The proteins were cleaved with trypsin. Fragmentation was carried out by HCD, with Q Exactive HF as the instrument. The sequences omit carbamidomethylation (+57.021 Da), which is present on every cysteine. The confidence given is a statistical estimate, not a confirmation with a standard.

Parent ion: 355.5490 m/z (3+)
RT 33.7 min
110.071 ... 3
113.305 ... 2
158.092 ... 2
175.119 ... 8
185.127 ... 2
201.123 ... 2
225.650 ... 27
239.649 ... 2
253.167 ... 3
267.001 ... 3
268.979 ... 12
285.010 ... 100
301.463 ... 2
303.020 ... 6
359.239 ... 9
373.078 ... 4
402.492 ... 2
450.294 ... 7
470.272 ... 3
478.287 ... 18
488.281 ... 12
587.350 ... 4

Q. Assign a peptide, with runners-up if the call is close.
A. LRAHVEALR (99%)

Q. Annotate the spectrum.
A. 110.071 [immonium H] | 158.092 [y1-NH3] | 175.119 [y1] | 239.649 [b4²⁺] | 253.167 [b2-NH3] | 359.239 [y3] | 450.294 [a4] | 470.272 [y4-H2O] | 478.287 [b4] | 488.281 [y4] | 587.350 [y5]

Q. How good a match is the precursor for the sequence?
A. The error is +0.1 ppm relative to the theoretical m/z of 355.5490.

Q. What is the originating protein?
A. Apolipoprotein A-I (APOA1, P18648), residues 175 to 183 (shared; other genes: 2).

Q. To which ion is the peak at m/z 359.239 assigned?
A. m/z 359.239 is identified as y3, representing the last 3 residues (ALR), charge 1+.